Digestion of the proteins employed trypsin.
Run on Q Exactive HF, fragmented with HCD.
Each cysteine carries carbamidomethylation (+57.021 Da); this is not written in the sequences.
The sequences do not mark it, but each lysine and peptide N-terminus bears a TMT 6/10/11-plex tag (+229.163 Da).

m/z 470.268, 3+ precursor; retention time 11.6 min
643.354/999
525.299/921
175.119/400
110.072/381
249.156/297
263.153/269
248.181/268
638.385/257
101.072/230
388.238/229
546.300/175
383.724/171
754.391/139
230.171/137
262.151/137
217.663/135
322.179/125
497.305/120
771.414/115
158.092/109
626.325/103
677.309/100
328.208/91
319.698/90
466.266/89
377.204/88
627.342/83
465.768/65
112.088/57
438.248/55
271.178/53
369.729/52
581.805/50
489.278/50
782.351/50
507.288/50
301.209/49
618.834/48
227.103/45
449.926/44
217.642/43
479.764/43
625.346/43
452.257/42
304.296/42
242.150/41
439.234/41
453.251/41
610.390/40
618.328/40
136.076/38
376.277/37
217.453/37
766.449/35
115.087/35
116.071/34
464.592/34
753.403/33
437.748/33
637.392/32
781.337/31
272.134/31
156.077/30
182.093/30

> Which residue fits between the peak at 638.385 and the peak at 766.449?
The observed gap, 128.064, agrees with the residue mass of glutamine (Q), 128.059.

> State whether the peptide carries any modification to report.
No reportable modification.

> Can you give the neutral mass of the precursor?
It is 1407.782 Da, since (m/z − 1.00728) × 3 gives that value.

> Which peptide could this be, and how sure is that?
#1 ASHIQPGTVNR	very strong

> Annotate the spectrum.
175.119 -> y1, 489.278 -> y4, 546.300 -> y5, 643.354 -> y6, 322.179 -> y6^2+, 771.414 -> y7, 301.209 -> b1, 388.238 -> b2, 525.299 -> b3, 263.153 -> b3^2+, 638.385 -> b4, 319.698 -> b4^2+, 766.449 -> b5, 383.724 -> b5^2+, 158.092 -> y1-NH3, 272.134 -> y2-NH3, 625.346 -> y6-H2O, 626.325 -> y6-NH3, 753.403 -> y7-H2O, 754.391 -> y7-NH3, 377.204 -> y7-H2O^2+, 507.288 -> b3-H2O, 497.305 -> a3, 610.390 -> a4, 464.592 -> precursor-NH3^3+, 242.150 -> int IQ, 101.072 -> imm. Q, 110.072 -> imm. H, 112.088 -> imm. R-NH3, 230.171 -> tag ion

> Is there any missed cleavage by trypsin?
No.

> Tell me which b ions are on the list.
b1, b2, b3, b4 and b5.

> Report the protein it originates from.
GATA zinc finger domain containing 2B (Gatad2b, A0A0G2JZR6), residues 326 to 336.

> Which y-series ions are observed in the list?
y1, y4, y5, y6 and y7.